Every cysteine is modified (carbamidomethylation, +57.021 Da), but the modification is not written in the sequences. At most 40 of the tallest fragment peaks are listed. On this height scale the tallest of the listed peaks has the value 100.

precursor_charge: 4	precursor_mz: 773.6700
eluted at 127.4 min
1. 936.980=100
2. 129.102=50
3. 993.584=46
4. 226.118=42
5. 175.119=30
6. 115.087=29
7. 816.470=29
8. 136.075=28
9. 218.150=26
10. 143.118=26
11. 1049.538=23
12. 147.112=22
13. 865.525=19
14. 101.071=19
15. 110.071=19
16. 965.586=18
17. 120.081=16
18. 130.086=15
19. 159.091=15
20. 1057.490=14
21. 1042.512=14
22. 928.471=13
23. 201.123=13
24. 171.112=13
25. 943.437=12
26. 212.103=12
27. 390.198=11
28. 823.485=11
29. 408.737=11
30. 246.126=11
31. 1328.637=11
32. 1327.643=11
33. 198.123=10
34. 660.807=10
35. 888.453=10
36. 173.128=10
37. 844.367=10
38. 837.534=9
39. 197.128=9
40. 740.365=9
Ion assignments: y1 +R = 175.119 | y7 = 816.470 | y7(2+) = 408.737 | y16(2+) = 888.453 | y17(2+) +P = 936.980 | y19(2+) +PQ = 1049.538 | b2 +AV = 171.112 | b8 = 865.525 | b9 +Q = 993.584 | y17-NH3(2+) = 928.471 | a2 = 143.118 | a8 = 837.534 | a9 = 965.586 | int(SL-CO) = 173.128 | int(PV) = 197.128 | int(QP-CO) = 198.123 | int(SL) = 201.123 | int(QP) = 226.118 | Q immonium = 101.071 | W immonium = 159.091
Top candidate: AVQTRPVLQPQPGSLNSSIWDGSEVLRR picked at isotope +1
Estimated probability: 90%
Elemental formula: C134H220N42O42
Calculated mass: 3089.6370 Da
Cleavages seen: 7 of 27
From protein: Protein PAT1 homolog 1 (PATL1, Q86TB9)

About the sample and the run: Sample origin: Homo sapiens. Recorded for this sample: material: peripheral blood mononuclear cells; treatment: inflammatory stimulation; extract: nuclear proteins; method: Q Exactive LC-MS/MS. Cleavage enzyme: trypsin. Fragmentation = HCD.